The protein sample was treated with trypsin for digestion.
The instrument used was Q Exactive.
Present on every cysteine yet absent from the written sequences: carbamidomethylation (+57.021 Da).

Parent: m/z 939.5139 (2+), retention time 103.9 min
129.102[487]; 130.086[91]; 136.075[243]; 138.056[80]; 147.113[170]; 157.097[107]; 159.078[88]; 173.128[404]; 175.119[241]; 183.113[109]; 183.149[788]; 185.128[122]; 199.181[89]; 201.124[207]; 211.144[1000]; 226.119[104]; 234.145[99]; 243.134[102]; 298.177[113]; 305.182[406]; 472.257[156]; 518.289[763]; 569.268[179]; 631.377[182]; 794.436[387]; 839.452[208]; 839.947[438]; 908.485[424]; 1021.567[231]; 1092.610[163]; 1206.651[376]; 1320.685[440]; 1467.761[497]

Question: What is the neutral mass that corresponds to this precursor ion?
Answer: 1877.013 Da, which is the difference m/z − 1.00728 multiplied by 2.

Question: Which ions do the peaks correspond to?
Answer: 129.102 y1-H2O, 130.086 y1-NH3, 136.075 imm(Y), 147.113 y1, 157.097 internal-GV, 159.078 internal-AS, 173.128 a2, 183.113 b2-H2O, 183.149 internal-PL-CO, 185.128 internal-AL, 201.124 b2, 211.144 internal-PL, 234.145 y2, 298.177 b3, 305.182 y3, 472.257 internal-PLFN, 518.289 y6, 631.377 y7, 794.436 y8, 839.452 y16^2+, 908.485 y9, 1021.567 y10, 1092.610 y11, 1206.651 y12, 1320.685 y13, 1467.761 y14

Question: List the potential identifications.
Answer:
#1 TVPLFNNALNYIGGVASK | 0.99

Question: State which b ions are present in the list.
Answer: b2 and b3.

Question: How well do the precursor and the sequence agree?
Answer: Since the calculated m/z is 939.5096, the error works out to +4.5 ppm.

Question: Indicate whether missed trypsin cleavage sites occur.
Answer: None were missed.

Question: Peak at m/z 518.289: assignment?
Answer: The peak at m/z 518.289 is assigned to y6, which represents the last 6 residues (GGVASK), charge 1+.